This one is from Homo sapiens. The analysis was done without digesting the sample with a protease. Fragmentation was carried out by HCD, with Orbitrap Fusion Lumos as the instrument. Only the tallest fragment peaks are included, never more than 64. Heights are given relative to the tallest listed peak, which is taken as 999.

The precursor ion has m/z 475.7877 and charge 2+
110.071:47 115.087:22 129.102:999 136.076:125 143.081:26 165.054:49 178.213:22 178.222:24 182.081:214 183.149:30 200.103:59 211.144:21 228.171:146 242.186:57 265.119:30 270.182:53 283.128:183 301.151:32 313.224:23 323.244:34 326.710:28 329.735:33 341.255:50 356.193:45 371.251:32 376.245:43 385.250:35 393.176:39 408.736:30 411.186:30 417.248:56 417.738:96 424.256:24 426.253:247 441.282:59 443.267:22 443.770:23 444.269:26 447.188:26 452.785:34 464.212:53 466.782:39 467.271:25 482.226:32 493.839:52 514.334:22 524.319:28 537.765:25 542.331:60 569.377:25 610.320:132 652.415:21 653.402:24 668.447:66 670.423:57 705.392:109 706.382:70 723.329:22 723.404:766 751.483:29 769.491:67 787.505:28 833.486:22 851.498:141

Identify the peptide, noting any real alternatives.
1) VKLKAQTY (prob. 99%)

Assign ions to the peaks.
- 136.076: Y immonium
- 182.081: y1+
- 200.103: int. AQ
- 211.144: b2-NH3+
- 228.171: b2+
- 242.186: int. KL
- 265.119: y2-H2O+
- 283.128: y2+
- 301.151: int. AQT
- 313.224: int. LKA
- 323.244: b3-H2O+
- 341.255: b3+
- 376.245: b7-H2O++
- 385.250: b7++
- 393.176: y3-H2O+
- 411.186: y3+
- 417.248: y7-H2O++
- 417.738: y7-NH3++
- 426.253: y7++
- 441.282: int. LKAQ
- 464.212: y4-H2O+
- 466.782: precursor-H2O++
- 467.271: precursor-NH3++
- 482.226: y4+
- 610.320: y5+
- 668.447: b6+
- 705.392: y6-H2O+
- 706.382: y6-NH3+
- 723.404: y6+
- 751.483: b7-H2O+
- 769.491: b7+
- 833.486: y7-H2O+
- 851.498: y7+

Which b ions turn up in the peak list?
b2, b3, b6 and b7.

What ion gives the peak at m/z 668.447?
Assignment for m/z 668.447: b6+, i.e. the first 6 residues (VKLKAQ), charge 1+.

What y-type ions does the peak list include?
y1, y2, y3, y4, y5, y6 and y7.

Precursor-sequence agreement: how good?
Calc. m/z 475.7871, error +1.2 ppm.